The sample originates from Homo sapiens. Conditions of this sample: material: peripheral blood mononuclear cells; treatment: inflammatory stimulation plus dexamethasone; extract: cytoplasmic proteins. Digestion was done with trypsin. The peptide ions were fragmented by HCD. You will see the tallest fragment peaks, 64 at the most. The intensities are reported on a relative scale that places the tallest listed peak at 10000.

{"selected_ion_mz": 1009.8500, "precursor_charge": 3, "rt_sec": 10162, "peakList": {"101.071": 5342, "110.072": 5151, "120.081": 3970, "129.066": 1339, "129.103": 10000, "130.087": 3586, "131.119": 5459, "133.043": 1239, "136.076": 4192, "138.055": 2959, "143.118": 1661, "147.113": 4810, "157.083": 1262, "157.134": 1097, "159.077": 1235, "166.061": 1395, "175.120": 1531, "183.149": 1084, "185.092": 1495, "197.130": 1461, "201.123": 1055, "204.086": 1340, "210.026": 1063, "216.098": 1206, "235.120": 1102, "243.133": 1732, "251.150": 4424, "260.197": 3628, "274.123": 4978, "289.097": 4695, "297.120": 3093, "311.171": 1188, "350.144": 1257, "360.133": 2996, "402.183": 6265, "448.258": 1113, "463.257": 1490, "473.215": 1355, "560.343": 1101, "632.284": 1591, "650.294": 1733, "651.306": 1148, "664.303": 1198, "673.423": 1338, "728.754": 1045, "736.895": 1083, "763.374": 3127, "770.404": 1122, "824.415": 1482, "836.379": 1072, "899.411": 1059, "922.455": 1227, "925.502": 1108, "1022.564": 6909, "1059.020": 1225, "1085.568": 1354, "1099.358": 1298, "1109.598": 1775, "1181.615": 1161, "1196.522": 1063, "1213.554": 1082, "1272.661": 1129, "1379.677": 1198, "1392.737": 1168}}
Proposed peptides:
1) LC[Carbamidomethyl]QAFENGKELVELSQASPHDISNVLK at M+1 [85%]
Molecular formula: C131H212N36O44S
Monoisotopic mass: 3025.5179 Da
Share of listed intensity explained: 48%
Cleavages seen: 10 of 26
Taxon: Homo sapiens
Neutral mass: 3026.528 Da (M+1 peak)
Order taken from the database: L1-C2, F5-A17, H20-D21, S23-V25
Peaks accounted for: y(1) +K 147.113 | y(2) +L 260.197 | y(5) +SNV 560.343 | y(6) +I 673.423 | y(8) +HD 925.502 | y(8)^2 463.257 | y(9) +P 1022.564 | y(10) +S 1109.598 | b(2) +LC[Carbamidomethyl] 274.123 | b(3) +Q 402.183 | b(4) +A 473.215 | y(1)-H2O 129.103 | y(1)-NH3 130.087 | internal-PHD 350.144 | internal-C[Carbamidomethyl]QA 360.133 | internal-PHDISN 664.303 | immonium Q 101.071 | immonium H 110.072 | immonium F 120.081 | immonium C(cam) 133.043